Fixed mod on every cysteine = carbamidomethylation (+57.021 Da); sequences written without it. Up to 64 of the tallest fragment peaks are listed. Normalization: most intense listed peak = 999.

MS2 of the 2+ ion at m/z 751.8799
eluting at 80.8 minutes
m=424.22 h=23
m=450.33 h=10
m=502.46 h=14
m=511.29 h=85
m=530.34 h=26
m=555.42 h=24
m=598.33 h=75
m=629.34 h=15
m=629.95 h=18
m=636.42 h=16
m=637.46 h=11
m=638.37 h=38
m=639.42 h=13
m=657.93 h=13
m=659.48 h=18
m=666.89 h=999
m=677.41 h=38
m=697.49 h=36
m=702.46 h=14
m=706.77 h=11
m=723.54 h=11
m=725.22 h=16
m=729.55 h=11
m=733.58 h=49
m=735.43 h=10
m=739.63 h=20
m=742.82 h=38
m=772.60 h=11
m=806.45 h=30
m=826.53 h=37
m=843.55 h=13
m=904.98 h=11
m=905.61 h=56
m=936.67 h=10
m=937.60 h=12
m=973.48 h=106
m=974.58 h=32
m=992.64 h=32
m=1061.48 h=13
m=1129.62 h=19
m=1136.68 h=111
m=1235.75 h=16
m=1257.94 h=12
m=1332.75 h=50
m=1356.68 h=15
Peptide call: VAPVYFEVSSNYK [firm]
PTMs: none
Protein: Uncharacterized membrane protein YvbJ (yvbJ, O32247)
Position in protein: 168-180
Order not fixed by the main ion series: V1-A2, P3-V4, N11-K13
Annotation: 424.22 [y3], 511.29 [y4], 598.33 [y5], 697.49 [y6], 826.53 [y7], 973.48 [y8], 1136.68 [y9], 1332.75 [y11], 666.89 [y11++], 530.34 [b5], 677.41 [b6], 806.45 [b7], 905.61 [b8], 992.64 [b9], 742.82 [p-H2O++]

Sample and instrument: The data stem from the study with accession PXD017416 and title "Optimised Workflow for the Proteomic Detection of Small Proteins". Sample organism: Bacillus subtilis subsp. subtilis str. 168. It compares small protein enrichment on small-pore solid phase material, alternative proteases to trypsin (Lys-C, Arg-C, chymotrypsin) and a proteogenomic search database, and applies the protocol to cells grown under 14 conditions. Conditions of this sample: strain: 168 trp+; material: cells; extract: trypsin digest; method: LTQ Orbitrap Elite, CID. Protein cleavage by trypsin. For these spectra the fragmentation method was CID. Fragments were measured at unit resolution, so match them within 0.5 m/z.